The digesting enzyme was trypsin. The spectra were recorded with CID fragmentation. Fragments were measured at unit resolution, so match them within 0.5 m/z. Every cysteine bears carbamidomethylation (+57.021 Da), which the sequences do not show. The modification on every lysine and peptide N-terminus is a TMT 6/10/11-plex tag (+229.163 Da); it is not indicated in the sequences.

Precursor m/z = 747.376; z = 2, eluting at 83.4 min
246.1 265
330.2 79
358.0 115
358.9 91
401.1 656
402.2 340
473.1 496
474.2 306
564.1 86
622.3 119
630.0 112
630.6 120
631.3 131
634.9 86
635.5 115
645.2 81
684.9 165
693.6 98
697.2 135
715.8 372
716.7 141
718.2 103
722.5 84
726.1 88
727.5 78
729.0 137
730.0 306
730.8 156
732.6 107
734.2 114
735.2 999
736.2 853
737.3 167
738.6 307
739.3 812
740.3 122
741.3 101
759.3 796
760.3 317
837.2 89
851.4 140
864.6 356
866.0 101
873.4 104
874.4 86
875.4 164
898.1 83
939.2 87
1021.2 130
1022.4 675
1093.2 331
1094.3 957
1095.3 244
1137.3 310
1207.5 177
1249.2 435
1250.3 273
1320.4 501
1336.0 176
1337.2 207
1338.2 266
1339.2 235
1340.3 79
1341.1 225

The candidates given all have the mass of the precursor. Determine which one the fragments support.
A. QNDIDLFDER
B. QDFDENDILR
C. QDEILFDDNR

B, sequence QDFDENDILR. Tally of matched b and y ions: 2 for A, 10 for B and 4 for C.

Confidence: 99%
Labelled peaks: {"735.2": "b4", "759.3": "y6", "401.1": "y3", "473.1": "b2", "1093.2": "b7", "760.3": "y6 iso1", "738.6": "precursor-H2O++", "1021.2": "y8", "358.0": "b1", "630.0": "y5", "718.2": "b4-NH3", "330.2": "a1"}